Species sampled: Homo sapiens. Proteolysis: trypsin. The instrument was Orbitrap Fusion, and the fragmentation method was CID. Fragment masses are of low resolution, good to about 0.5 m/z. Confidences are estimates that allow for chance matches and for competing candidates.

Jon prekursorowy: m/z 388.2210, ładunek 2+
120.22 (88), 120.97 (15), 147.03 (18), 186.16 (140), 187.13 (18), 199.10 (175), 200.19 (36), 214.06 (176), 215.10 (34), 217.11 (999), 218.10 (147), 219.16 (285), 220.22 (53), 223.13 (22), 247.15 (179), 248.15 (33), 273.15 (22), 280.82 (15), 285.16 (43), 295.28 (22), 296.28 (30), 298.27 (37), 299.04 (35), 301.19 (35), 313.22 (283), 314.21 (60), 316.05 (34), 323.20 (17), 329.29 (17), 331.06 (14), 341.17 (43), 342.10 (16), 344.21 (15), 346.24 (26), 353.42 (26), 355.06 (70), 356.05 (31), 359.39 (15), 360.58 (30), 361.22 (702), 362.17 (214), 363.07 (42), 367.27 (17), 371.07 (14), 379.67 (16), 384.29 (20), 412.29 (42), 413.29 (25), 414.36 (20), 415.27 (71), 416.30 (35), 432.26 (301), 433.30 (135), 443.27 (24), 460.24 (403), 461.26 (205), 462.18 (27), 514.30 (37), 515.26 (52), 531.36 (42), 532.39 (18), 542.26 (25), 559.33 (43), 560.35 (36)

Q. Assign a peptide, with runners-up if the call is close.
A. FVNVVPT, 0.98

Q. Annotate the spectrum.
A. y2 +PT (217.11), y4 +VV (415.27), b2 +FV (247.15), b3 +N (361.22), b4 +V (460.24), b5 +V (559.33), y2-H2O (199.10), b4-NH3 (443.27), b5-NH3 (542.26), a2 (219.16), a5 (531.36), b3 isotope (362.17)

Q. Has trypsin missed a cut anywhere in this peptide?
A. None.

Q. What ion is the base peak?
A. The identity of the m/z 217.11 peak is y2: the last 2 residues (PT), charge 1+.